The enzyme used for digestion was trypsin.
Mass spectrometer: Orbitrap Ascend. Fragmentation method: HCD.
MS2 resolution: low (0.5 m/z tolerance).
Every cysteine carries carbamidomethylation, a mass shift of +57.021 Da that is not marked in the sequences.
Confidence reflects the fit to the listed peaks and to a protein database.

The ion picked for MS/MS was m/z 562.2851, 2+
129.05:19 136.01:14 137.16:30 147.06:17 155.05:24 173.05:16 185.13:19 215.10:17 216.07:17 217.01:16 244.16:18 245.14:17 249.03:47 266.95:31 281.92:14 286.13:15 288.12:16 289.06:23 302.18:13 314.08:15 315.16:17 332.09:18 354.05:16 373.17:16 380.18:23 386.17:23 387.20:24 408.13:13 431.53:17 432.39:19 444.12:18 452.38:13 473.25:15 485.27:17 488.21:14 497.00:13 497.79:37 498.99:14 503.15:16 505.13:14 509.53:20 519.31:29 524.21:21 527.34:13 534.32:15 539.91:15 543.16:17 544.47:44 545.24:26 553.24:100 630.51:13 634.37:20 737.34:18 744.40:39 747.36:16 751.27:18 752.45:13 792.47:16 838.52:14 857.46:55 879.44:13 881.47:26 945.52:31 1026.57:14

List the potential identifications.
EHINSVSAMK[+8.0142] - very high

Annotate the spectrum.
y1-H2O	137.16
y1	155.05
b2-H2O	249.03
b2	266.95
y2	286.13
b3	380.18
y4	444.12
y9++	497.79
y5	543.16
precursor-H2O++	553.24
y7	744.40
b8	838.52
y8	857.46

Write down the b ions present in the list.
b2, b3 and b8.

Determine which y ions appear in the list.
y1, y2, y4, y5, y7, y8 and y9.